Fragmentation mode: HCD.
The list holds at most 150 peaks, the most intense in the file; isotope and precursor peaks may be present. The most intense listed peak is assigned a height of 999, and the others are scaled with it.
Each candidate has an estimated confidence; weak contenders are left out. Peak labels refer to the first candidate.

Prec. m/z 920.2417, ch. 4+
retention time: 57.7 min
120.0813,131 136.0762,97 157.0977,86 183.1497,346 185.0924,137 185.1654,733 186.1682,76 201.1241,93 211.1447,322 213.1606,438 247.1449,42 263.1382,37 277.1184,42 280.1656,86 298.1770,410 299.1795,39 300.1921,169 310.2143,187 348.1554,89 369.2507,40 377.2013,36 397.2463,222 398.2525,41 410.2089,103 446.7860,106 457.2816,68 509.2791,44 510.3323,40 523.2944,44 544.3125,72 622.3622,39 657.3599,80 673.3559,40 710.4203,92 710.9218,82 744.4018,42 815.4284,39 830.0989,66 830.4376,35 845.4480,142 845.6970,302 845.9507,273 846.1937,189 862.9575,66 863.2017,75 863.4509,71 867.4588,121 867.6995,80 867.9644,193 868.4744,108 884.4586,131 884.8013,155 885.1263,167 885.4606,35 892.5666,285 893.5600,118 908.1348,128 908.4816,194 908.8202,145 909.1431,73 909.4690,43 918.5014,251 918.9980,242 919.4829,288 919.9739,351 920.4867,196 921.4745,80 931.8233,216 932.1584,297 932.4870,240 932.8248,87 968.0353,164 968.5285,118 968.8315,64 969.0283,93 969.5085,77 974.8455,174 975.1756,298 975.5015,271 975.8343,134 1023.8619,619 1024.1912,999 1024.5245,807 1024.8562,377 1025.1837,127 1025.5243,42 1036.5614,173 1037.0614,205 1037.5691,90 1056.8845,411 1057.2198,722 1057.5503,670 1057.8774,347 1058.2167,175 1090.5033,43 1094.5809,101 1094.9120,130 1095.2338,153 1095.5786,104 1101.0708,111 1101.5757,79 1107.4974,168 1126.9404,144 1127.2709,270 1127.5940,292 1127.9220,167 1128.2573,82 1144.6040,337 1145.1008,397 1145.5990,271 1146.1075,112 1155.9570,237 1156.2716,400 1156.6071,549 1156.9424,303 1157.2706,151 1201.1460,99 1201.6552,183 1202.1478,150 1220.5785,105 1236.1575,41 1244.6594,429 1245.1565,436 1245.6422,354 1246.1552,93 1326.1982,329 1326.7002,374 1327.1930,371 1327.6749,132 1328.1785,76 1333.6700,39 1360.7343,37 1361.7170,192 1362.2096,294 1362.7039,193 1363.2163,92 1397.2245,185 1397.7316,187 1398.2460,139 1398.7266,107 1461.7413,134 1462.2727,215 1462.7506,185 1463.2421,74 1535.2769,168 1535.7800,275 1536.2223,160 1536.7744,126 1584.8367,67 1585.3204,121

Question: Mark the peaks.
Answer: 892.57 y8 | 446.79 y8++ | 710.42 y12++ | 867.96 y15++ +GEE | 918.50 y16++ +T | 968.04 y17++ +V | 1036.56 y18++ +H | 1101.07 y19++ +E | 1144.60 y20++ +S | 1201.15 y21++ +L | 1244.66 y22++ +S | 830.10 y22+++ | 1326.20 y23++ +Y | 884.46 y23+++ | 1361.72 y24++ +A | 908.13 y24+++ | 1397.22 y25++ +A | 931.82 y25+++ | 1461.74 y26++ +E | 974.85 y26+++ | 1535.28 y27++ +F | 1023.86 y27+++ | 1584.84 y28++ +V | 1056.88 y28+++ | 1094.58 y29+++ +I | 1126.94 y30+++ +P | 845.45 y30++++ | 1155.96 y31+++ +S | 213.16 b2 +VI | 300.19 b3 +S | 397.25 b4 +P | 510.33 b5 +I | 1236.16 y22-NH3++ | 185.17 a2 | 369.25 a4 | 157.10 internal-SP-CO | 183.15 internal-PI-CO | 185.09 internal-SP | 201.12 internal-IS | 211.14 internal-PI | 247.14 internal-VF | 277.12 internal-FE | 280.17 internal-ISP-H2O | 298.18 internal-ISP | 310.21 internal-PIV | 348.16 internal-FEA | 457.28 internal-PIVF | 657.36 internal-PIVFEA | 120.08 immonium F | 136.08 immonium Y | 186.17 a2 13C | 299.18 internal-ISP 13C | 398.25 b4 13C | 710.92 y12++ 13C | 830.44 y22+++ 13C | 845.70 y30++++ 13C | 845.95 y30++++ 13C2 | 919.00 y16++ 13C | 932.16 y25+++ 13C | 932.49 y25+++ 13C2 | 932.82 y25+++ 13C3 | 968.53 y17++ 13C | 969.03 y17++ 13C2 | 975.18 y26+++ 13C | 975.50 y26+++ 13C2 | 975.83 y26+++ 13C3 | 1024.19 y27+++ 13C | 1024.52 y27+++ 13C2 | 1024.86 y27+++ 13C3 | 1037.06 y18++ 13C | 1037.57 y18++ 13C2 | 1057.22 y28+++ 13C | 1057.55 y28+++ 13C2 | 1057.88 y28+++ 13C3 | 1094.91 y29+++ 13C | 1101.58 y19++ 13C | 1127.27 y30+++ 13C | 1145.10 y20++ 13C | 1145.60 y20++ 13C2 | 1146.11 y20++ 13C3 | 1201.66 y21++ 13C | 1202.15 y21++ 13C2 | 1245.16 y22++ 13C | 1326.70 y23++ 13C | 1327.19 y23++ 13C2 | 1362.21 y24++ 13C | 1362.70 y24++ 13C2 | 1363.22 y24++ 13C3 | 1397.73 y25++ 13C | 1535.78 y27++ 13C

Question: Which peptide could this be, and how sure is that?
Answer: VISPIVFEAAYSLSEHVTGEEERELPPLTPVLR
Confidence: 99%
Lower-ranked matches: none close